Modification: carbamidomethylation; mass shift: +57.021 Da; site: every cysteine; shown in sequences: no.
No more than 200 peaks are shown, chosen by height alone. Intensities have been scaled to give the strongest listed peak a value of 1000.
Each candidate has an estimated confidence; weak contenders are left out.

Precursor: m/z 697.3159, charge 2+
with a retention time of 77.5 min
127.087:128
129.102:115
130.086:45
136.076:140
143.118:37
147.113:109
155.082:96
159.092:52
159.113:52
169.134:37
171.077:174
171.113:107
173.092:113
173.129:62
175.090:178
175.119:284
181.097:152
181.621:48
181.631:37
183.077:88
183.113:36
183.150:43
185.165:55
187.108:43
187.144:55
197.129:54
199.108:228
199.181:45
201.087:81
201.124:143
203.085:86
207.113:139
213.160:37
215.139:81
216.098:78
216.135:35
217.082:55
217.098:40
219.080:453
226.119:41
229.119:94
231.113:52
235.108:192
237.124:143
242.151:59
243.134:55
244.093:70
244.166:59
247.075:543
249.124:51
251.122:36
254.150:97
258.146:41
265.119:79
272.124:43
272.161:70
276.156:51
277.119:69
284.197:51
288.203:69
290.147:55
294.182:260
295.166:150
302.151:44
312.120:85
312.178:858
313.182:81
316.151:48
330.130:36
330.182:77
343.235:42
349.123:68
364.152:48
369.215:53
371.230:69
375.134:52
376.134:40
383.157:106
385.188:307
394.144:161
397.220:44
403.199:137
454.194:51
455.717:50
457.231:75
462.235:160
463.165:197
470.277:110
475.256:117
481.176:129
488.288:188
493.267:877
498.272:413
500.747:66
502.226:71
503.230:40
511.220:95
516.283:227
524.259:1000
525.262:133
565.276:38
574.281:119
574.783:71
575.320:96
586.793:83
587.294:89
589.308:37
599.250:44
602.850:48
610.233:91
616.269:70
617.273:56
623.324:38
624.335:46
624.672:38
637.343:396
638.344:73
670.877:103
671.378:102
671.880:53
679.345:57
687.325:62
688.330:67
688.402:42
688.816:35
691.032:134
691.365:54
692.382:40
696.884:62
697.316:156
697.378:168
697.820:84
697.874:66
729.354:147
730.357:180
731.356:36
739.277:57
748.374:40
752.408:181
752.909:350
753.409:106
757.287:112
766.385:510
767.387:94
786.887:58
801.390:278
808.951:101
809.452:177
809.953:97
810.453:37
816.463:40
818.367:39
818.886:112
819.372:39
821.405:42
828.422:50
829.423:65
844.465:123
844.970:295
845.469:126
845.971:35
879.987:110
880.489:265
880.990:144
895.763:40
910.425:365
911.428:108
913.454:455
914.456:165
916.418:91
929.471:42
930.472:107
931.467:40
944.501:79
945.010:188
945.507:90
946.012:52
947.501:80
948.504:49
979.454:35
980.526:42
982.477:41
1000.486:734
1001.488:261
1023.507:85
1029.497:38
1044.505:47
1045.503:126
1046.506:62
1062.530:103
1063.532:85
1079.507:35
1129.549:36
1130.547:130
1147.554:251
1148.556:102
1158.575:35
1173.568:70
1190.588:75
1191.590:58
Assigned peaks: 175.12 is y1 +R; 312.18 is y2 +H; 524.26 is y4 +PD; 637.34 is y5 +I; 766.39 is y6 +E; 913.45 is y7 +F; 457.23 is y7 2+; 1000.49 is y8 +S; 500.75 is y8 2+; 1147.55 is y9 +F; 574.28 is y9 2+; 247.08 is b2 +DM; 394.14 is b3 +F; 481.18 is b4 +S; 757.29 is b6 +FE; 748.37 is y6-H2O; 982.48 is y8-H2O; 1129.55 is y9-H2O; 565.28 is y9-H2O 2+; 463.17 is b4-H2O; 610.23 is b5-H2O; 739.28 is b6-H2O; 219.08 is a2; 697.32 is prec 2+; 364.15 is internal-SFE; 511.22 is internal-FSFE; 313.18 is y2 isotope; 525.26 is y4 isotope; 574.78 is y9 2+ isotope; 638.34 is y5 isotope; 697.82 is prec 2+ isotope; 767.39 is y6 isotope; 914.46 is y7 isotope; 1001.49 is y8 isotope; 1148.56 is y9 isotope
Possible peptides:
1. DMFSFEIPDHR, 99%
Calculated monoisotopic mass: 1392.6132 Da | Error: +2.9 ppm | Cleavages seen: 8 of 10 | Source protein: p21-activated protein kinase-interacting protein 1 (Pak1ip1, G3HST8) | Taxon: Cricetulus griseus | Measured neutral mass: 1392.617 Da | Order not fixed by the main ion series: D1-M2, P8-D9
Probable co-eluting peptide: VTAVIPCFPYAR (2+), giving 201.12 is b2; 272.16 is b3; 371.23 is b4; 910.43 is y7; 1023.51 is y8

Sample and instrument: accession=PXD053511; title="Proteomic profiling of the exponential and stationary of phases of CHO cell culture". organism=Cricetulus griseus. The enzyme used for digestion was trypsin. The measurements used Orbitrap Eclipse as the mass spectrometer and HCD for fragmentation.